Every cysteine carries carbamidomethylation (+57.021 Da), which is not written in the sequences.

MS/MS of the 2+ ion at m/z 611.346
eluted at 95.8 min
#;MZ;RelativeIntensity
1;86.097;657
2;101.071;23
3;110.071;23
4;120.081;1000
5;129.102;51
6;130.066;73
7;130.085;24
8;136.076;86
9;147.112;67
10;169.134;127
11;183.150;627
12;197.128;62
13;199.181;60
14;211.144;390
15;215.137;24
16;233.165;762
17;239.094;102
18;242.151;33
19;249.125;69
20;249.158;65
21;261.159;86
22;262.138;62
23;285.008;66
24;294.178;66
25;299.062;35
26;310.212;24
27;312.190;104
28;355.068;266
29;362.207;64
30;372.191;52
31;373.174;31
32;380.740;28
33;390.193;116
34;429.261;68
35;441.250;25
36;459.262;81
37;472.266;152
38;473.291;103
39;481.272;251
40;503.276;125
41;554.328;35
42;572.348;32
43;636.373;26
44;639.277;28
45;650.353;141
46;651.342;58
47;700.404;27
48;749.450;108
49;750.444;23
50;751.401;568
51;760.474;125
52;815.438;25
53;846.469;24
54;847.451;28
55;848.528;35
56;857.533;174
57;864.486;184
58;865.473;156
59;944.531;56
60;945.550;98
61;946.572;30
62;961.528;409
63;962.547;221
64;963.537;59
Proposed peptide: FIPLTFLQDK [0.99]
Formula: C60H92N12O15
Calculated mass: 1220.6805 Da
Explained intensity: 73%
Bonds covered: 8 of 9
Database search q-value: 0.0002
From protein: N-terminal acetyltransferase A complex subunit NAT1 (NAT1, P12945)
Location: 313-322
Measured neutral mass: 1220.677 Da
Order not shown by the fragments: F1-I2
Labelled peaks: 86.097 imm(L/I), 101.071 imm(Q), 120.081 imm(F), 129.102 y1-18, 130.085 y1-17, 147.112 y1, 183.150 internal IP-28, 197.128 internal LT-18, 211.144 internal IP, 215.137 internal LT, 233.165 a2, 242.151 internal LQ, 249.125 internal TF, 261.159 b2, 262.138 y2, 294.178 internal PLT-18, 312.190 internal PLT, 362.207 internal LTF, 372.191 y3-18, 373.174 y3-17, 390.193 y3, 459.262 internal PLTF, 472.266 y8-18^2, 481.272 y8^2, 503.276 y4, 554.328 b5-18, 572.348 b5, 650.353 y5, 700.404 internal PLTFLQ, 751.401 y6, 846.469 y7-18, 847.451 y7-17, 864.486 y7, 961.528 y8

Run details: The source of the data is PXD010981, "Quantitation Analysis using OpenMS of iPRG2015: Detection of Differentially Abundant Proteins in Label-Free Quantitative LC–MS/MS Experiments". The sample derives from Saccharomyces cerevisiae. Digest: trypsin. Setup: Q Exactive, HCD.